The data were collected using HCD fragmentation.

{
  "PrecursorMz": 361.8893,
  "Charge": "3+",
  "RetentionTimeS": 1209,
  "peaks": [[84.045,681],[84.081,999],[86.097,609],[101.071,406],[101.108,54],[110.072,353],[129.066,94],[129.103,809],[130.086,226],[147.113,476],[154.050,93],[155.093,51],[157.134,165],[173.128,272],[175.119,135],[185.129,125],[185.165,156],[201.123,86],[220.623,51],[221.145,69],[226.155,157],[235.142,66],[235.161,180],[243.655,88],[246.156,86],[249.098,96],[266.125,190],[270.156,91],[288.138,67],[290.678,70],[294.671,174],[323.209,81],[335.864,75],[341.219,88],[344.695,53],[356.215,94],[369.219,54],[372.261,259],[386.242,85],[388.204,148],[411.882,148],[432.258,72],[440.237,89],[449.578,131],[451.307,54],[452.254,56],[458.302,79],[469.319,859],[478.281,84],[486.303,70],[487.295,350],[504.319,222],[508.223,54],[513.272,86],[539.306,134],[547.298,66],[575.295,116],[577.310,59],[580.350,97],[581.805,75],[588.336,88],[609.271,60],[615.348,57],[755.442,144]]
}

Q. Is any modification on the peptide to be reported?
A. No, nothing to report.

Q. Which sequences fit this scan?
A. KSLGTQPPKK (prob. 0.99)

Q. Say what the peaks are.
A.
Q-NH3 immonium 84.045
K-NH3 immonium 84.081
L/I immonium 86.097
Q immonium 101.071
a1 101.108
y1-H2O 129.103
y1-NH3 130.086
y1 147.113
b5-H2O++ 235.142
y4++ 235.161
y5-NH3++ 290.678
internal-PPK 323.209
parent-NH3+++ 356.215
b4-NH3 369.219
y3 372.261
b4 386.242
y4-H2O 451.307
y4 469.319
y9++ 478.281
b5 487.295
y5-NH3 580.350
b6 615.348
y7 755.442

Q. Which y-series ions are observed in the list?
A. y1, y3, y4, y7 and y9.

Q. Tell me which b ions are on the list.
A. b4, b5 and b6.

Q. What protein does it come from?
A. Nucleolar and coiled-body phosphoprotein 1 (NOLC1, Q14978), residues 302 to 311.

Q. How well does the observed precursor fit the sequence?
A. By calculation the m/z is 361.8889, which means an error of +1.2 ppm.